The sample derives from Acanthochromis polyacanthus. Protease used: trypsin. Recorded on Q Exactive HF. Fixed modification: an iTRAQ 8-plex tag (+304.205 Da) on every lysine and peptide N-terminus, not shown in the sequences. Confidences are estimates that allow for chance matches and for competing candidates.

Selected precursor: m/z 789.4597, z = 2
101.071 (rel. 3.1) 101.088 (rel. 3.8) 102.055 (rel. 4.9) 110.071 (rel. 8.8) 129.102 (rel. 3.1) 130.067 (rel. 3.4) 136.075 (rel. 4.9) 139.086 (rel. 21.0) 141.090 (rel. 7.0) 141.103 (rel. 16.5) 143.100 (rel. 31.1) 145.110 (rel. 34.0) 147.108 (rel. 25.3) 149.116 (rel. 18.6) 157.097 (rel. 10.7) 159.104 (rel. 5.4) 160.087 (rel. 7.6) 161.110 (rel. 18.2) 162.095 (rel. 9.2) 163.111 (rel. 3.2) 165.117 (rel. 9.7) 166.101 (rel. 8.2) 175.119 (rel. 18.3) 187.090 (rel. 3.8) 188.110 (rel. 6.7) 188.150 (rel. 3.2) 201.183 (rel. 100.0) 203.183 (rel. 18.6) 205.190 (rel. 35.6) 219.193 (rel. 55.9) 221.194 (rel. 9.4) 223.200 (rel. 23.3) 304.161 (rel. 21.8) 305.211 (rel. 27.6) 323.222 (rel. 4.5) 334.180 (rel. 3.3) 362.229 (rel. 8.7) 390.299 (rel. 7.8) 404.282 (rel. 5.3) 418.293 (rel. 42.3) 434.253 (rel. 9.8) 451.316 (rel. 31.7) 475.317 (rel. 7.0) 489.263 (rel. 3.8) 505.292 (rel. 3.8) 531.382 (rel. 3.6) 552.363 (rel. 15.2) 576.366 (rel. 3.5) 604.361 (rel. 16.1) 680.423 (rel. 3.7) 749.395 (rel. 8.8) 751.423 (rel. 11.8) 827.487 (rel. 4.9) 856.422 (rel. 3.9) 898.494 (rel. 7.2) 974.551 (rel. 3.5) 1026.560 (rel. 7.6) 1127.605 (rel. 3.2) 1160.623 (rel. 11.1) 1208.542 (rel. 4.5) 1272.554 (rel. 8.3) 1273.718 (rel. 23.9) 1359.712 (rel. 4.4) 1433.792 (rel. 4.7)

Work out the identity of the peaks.
451.32 is y1 | 552.36 is y2 | 680.42 is y3 | 827.49 is y4 | 974.55 is y5 | 1160.62 is y7 | 418.29 is b1 | 475.32 is b2 | 604.36 is b3 | 751.42 is b4 | 898.49 is b5 | 1026.56 is b6 | 1127.61 is b7 | 390.30 is a1 | 576.37 is a3 | 101.07 is Q immonium | 102.06 is E immonium | 305.21 is intact tag

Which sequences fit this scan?
LGEFFQTK, secure

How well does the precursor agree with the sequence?
Theory gives m/z 789.4610; the error is then -1.6 ppm.

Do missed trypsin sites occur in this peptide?
Zero.

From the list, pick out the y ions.
y1, y2, y3, y4, y5 and y7.

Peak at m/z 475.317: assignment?
The peak at m/z 475.317 is the ion b2, which here means the first 2 residues (LG), charge 1+.